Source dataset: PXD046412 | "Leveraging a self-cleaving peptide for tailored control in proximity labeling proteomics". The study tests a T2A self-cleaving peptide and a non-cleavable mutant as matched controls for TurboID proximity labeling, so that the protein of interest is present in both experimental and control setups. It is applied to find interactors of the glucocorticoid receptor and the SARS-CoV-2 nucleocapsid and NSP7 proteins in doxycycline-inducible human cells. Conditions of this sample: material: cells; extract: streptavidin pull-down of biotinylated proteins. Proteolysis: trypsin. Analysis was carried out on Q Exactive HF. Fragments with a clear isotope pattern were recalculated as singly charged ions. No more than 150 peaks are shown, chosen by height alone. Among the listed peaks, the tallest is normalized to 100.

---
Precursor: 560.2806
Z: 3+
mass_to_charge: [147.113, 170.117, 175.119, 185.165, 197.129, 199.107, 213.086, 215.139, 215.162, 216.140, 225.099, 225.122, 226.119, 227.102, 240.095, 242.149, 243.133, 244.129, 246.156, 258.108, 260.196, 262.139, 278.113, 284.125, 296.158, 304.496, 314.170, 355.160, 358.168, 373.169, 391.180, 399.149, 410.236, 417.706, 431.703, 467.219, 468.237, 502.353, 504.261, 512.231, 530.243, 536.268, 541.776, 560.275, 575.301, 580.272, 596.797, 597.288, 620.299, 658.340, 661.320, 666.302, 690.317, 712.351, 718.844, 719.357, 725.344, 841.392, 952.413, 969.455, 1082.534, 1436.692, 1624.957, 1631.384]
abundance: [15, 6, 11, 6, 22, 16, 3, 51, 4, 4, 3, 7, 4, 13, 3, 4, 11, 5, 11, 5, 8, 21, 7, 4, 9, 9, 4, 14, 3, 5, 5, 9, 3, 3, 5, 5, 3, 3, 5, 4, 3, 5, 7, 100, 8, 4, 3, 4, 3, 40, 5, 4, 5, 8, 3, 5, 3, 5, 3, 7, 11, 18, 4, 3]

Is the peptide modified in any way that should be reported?
No, there is none to report.

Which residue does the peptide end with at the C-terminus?
K, lysine.

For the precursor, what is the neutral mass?
1677.820 Da, i.e. (m/z − 1.00728) × 3.

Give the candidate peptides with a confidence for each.
ELPEQLQEHAIEDK
Confidence: 0.99

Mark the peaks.
y1 147.113, int(PE-CO) 199.107, a2 215.139, a2 isotope 216.140, b2-H2O 225.122, int(PE) 227.102, int(EQ-H2O) 240.095, int(QL) 242.149, b2 243.133, y2-H2O 244.129, int(EQ) 258.108, y2 262.139, int(AIE-H2O) 296.158, int(AIE) 314.170, int(PEQ) 355.160, y3-H2O 373.169, y3 391.180, y4 504.261, y9++ 541.776, parent+++ 560.275, y5 575.301, b5-NH3 580.272, y10-H2O++ 596.797, b5 597.288, y11-H2O++ 661.320, y6 712.351, y12++ 718.844, int(PEQLQE) 725.344, y7 841.392, y8-NH3 952.413, y8 969.455, y9 1082.534, y12 1436.692

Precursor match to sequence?
Since the calculated m/z is 560.2809, the error works out to -0.6 ppm.

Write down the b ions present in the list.
b2 and b5.

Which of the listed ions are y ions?
y1, y2, y3, y4, y5, y6, y7, y8, y9 and y12.

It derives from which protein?
Scaffold attachment factor B1 (SAFB, Q15424), residues 173 to 186.